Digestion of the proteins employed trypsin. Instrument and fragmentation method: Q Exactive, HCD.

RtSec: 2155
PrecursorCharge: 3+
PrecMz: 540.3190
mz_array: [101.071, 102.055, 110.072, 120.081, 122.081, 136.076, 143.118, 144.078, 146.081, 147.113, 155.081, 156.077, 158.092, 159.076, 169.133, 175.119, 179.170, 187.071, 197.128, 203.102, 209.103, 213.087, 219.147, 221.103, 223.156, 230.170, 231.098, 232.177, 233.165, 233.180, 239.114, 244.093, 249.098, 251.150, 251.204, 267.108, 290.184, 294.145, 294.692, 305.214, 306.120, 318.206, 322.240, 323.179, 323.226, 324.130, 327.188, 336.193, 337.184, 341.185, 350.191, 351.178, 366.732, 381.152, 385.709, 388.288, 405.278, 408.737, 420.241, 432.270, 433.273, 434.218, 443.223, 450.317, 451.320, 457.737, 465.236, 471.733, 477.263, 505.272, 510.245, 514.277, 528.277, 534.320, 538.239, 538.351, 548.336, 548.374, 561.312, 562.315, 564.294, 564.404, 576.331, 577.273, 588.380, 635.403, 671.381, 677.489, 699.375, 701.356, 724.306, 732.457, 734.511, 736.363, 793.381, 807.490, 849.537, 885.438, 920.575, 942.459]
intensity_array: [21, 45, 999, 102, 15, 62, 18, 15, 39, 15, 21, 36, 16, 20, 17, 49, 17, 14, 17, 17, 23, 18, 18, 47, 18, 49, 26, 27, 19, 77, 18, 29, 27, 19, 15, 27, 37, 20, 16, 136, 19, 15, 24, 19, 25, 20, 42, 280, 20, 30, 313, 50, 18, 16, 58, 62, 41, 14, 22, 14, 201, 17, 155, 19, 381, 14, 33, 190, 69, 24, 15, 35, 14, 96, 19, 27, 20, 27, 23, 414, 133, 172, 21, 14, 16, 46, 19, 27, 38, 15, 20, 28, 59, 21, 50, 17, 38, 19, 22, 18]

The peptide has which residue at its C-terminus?
Lysine [K].

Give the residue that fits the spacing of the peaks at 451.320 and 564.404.
The gap comes to 113.084. The residue that fits is leucine or isoleucine (L/I), residue mass 113.084.

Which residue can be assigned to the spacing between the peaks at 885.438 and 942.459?
The difference is 57.021, which corresponds to glycine (G), residue mass 57.021.

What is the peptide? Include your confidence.
[TMTpro]-QEHADGLLK[TMTpro]
Confidence: 99%

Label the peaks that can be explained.
y1 +K[TMTpro]: 451.320
y2 +L: 564.404
y3 +L: 677.489
y4 +G: 734.511
y5 +D: 849.537
y6 +A: 920.575
b1 +[TMTpro]-Q: 433.273
b2 +E: 562.315
b3 +H: 699.375
b3 2+: 350.191
b4 2+ +A: 385.709
b5 +D: 885.438
b5 2+: 443.223
b6 +G: 942.459
b6 2+: 471.733
b7 2+ +L: 528.277
b3-H2O 2+: 341.185
b5-H2O 2+: 434.218
a1: 405.278
a3: 671.381
parent-H2O 3+: 534.320
int(AD-CO): 159.076
int(AD): 187.071
int(HA): 209.103
int(EH-CO): 239.114
int(ADG): 244.093
int(EH-H2O): 249.098
int(EH): 267.108
int(HAD): 324.130
int(HADG): 381.152
Q immonium: 101.071
E immonium: 102.055
H immonium: 110.072
tag ion: 305.214

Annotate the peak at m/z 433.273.
Ion: b1. m/z: 433.273. Corresponds to the first residue (Q), charge 1+.

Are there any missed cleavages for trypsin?
No, none.

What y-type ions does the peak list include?
y1, y2, y3, y4, y5 and y6.

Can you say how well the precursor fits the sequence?
With a calculated m/z of 540.3185, the error comes to +1.0 ppm.